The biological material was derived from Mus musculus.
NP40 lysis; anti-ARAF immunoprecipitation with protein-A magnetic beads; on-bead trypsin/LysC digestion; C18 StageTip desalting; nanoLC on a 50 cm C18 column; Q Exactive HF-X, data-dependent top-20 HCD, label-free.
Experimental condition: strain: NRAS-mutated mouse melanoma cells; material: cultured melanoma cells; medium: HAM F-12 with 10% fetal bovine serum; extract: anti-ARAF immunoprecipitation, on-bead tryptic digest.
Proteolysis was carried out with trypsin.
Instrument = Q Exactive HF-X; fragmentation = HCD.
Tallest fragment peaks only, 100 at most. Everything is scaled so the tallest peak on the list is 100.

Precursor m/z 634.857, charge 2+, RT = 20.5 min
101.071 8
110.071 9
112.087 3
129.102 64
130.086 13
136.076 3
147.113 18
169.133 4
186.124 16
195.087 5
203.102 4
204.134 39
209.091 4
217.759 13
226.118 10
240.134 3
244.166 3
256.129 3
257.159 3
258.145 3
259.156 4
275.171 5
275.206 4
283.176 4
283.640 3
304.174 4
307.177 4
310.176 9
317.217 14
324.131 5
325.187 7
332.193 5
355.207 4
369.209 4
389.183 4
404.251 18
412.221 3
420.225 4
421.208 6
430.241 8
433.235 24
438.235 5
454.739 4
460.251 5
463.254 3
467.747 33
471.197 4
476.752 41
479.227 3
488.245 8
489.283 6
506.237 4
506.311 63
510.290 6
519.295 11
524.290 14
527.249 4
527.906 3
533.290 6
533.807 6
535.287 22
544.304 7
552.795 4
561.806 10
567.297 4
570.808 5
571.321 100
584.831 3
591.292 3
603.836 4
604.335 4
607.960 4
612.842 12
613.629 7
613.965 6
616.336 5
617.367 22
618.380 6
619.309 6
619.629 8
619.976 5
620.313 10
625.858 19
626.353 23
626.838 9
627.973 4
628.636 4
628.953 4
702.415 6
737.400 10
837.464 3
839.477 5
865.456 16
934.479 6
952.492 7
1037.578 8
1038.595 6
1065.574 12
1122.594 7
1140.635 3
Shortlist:
1) TTARHGLQSLGK | 99%
Modified residues: none
Molecular formula: C53H93N19O17
Share of listed intensity explained: 49%
Bonds covered: 8 of 11
Source protein: Proline-rich coiled-coil 2C (Prrc2c, S4R2E2)
Species: Mus musculus
Measured neutral mass: 1267.699 Da
Fragment matches:
y1-H2O 129.102
b9^2 476.752
y2 204.134
b9-H2O^2 467.747
b8^2 433.235
prec-NH3^2 626.353
prec-H2O^2 625.858
y1 147.113
y4 404.251
b8 865.456
y2-H2O 186.124
b10-H2O^2 524.290
y3 317.217
y1-NH3 130.086
b10 1065.574
b7 737.400
b11^2 561.806
imm. H 110.071
b4 430.241
a10 1037.578
imm. Q 101.071
b9 952.492
b11 1122.594
b10^2 533.290
y7 702.415
y9-H2O^2 489.283
y10^2 533.807
b9-H2O 934.479
y8 839.477
b11-H2O^2 552.795
b5 567.297
b2 203.102
b7^2 369.209
a8 837.464
b3-H2O 256.129
internal SLG 258.145
internal SLG-H2O 240.134
imm. R-NH3 112.087